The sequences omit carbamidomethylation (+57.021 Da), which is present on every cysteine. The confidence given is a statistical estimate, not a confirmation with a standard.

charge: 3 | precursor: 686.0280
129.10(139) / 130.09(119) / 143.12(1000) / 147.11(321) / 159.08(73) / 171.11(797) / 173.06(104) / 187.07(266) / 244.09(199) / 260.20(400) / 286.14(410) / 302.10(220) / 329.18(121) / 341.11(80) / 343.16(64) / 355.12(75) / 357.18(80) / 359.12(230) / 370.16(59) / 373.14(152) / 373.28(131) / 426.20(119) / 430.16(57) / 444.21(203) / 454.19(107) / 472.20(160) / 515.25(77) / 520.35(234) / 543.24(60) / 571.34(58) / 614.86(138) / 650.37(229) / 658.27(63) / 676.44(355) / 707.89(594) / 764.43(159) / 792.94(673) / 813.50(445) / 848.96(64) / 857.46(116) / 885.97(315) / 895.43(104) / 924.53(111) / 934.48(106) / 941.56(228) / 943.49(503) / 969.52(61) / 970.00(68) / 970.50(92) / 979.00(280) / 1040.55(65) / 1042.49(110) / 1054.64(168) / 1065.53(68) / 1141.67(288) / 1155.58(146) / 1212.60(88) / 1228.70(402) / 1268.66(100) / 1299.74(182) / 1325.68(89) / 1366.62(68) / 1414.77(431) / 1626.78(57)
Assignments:
mz,ion
147.11,y1 +K
260.20,y2 +I
373.28,y3 +I
520.35,y4 +F
676.44,y6 +GV
813.50,y7 +H
941.56,y8 +Q
1054.64,y9 +L
1141.67,y10 +S
571.34,y10++
1228.70,y11 +S
614.86,y11++
1299.74,y12 +A
650.37,y12++
1414.77,y13 +D
707.89,y13++
764.43,y14++ +I
792.94,y15++ +G
857.46,y16++ +E
885.97,y17++ +G
943.49,y18++ +D
979.00,y19++ +A
171.11,b2 +VA
286.14,b3 +D
343.16,b4 +G
472.20,b5 +E
129.10,y1-H2O
130.09,y1-NH3
924.53,y8-NH3
934.48,y18-H2O++
970.00,y19-H2O++
454.19,b5-H2O
143.12,a2
444.21,a5
159.08,int AS
173.06,int DG
187.07,int AD
244.09,int ADG
302.10,int DGE
329.18,int SLQ
357.18,int GEGI
359.12,int DGEG
373.14,int ADGE
970.50,y19-H2O++ M+1
Putative peptide: VADGEGIDASSLQHGVFIIK
Confidence in the match: very strong
Close rivals: -
Theoretical neutral mass: 2055.0637 Da
Backbone bonds with an ion: 18 of 19

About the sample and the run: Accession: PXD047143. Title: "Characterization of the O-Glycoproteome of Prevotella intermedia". Sample from Prevotella intermedia ATCC 25611 = DSM 20706. Recorded for this sample: strain: ATCC 25611. The digesting enzyme was trypsin. Instrument: Orbitrap Fusion Lumos.